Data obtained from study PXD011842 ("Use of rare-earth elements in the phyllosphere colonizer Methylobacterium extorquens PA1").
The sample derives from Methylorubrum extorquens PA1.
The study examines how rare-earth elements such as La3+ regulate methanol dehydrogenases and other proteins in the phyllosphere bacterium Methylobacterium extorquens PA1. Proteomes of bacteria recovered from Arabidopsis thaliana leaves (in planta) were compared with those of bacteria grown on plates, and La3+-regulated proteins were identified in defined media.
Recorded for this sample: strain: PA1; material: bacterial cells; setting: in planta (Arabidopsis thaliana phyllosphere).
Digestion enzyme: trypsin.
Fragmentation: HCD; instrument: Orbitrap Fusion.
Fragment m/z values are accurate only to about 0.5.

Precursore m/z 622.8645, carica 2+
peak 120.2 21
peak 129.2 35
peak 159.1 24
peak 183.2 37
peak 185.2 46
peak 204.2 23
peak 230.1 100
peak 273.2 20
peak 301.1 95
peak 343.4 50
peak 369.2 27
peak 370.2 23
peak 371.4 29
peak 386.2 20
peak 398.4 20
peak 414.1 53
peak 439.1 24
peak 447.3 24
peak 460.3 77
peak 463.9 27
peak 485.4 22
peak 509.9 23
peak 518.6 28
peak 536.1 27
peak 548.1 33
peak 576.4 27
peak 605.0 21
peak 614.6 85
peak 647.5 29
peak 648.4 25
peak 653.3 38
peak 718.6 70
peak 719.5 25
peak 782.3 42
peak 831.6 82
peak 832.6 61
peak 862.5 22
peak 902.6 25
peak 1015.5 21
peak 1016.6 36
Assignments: 129.2: y1-H2O | 159.1: b2 | 204.2: y2 | 230.1: b3 | 273.2: a4 | 301.1: b4 | 386.2: a5 | 414.1: b5 | 447.3: y5 | 463.9: y10-H2O^2 | 548.1: y6 | 647.5: y7 | 718.6: y8 | 719.5: y8 13C | 831.6: y9 | 1015.5: y11
Suggested sequence: TGAAIIAVTGSVGK
Probability correct: 99%
Close rivals: none
Mods: none
Chemical formula: C54H97N15O18
Precursor error: +0.7 ppm
Bond coverage: 9 of 13
Protein: UDP-N-acetylmuramoyl-tripeptide--D-alanyl-D-alanine ligase (murF, A0AAX3WEB3)
Residues: 110-123
Species: Methylorubrum extorquens
Precursor neutral mass: 1243.714 Da